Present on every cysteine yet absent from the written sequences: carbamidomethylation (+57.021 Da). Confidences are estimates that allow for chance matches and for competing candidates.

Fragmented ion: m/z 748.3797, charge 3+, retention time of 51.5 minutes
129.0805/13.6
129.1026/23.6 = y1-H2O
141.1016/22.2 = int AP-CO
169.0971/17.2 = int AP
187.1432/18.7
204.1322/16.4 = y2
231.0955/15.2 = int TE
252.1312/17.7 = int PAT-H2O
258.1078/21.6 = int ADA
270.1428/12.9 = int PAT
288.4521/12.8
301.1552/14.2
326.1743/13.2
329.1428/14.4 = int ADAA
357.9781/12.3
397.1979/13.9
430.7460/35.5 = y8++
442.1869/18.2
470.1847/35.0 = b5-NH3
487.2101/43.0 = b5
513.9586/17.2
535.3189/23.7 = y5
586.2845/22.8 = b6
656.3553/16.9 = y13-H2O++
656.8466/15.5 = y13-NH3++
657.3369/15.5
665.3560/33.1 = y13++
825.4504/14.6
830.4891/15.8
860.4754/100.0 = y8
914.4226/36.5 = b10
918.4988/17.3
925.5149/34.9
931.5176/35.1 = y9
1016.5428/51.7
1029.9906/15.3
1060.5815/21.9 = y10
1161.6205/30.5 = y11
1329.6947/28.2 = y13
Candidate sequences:
  GSENVVADAAPATEAPEVALFGK, 90%
Modifications: none | Calculated monoisotopic mass: 2242.1117 Da | Precursor error: +2.5 ppm | Share of listed intensity explained: 68% | Bond coverage: 9 of 22 | Precursor neutral mass: 2242.117 Da | Specificity: one end was not made by the enzyme

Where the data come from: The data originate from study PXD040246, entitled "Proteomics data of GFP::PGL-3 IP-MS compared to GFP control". The analysed material came from Caenorhabditis elegans. Recorded for this sample: material: embryos; treatment: heat stress (26 °C); extract: GFP-Trap immunoprecipitation. The digesting enzyme was trypsin. The instrument was Orbitrap Exploris 480, and the fragmentation method was HCD.